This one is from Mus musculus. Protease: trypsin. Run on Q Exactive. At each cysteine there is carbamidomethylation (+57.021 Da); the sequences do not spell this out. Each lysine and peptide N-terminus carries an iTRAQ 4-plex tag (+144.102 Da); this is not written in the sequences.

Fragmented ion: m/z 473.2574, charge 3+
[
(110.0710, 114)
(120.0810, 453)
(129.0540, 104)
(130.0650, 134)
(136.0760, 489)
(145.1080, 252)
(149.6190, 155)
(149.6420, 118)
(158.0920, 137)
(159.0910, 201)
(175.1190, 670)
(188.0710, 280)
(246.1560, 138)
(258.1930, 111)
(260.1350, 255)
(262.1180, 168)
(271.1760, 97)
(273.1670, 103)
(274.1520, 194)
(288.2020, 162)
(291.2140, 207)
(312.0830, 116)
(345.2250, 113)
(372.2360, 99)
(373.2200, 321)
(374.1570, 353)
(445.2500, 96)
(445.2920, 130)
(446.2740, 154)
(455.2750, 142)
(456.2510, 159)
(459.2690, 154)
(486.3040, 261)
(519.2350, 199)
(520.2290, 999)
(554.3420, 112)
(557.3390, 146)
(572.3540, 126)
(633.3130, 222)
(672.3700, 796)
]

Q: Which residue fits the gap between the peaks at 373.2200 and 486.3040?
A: Here the gap is 113.0840, a match for leucine or isoleucine (L/I) with its residue mass of 113.0841.

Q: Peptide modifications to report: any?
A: No, none.

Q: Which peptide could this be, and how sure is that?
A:
#1 DLLADLIGCQR: 0.99

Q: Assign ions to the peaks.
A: whole tag at 145.1080; y1-NH3 at 158.0920; y1 at 175.1190; b1 at 260.1350; a2 at 345.2250; b2 at 373.2200; b3 at 486.3040; y4 at 520.2290; b4 at 557.3390; y5 at 633.3130; b5 at 672.3700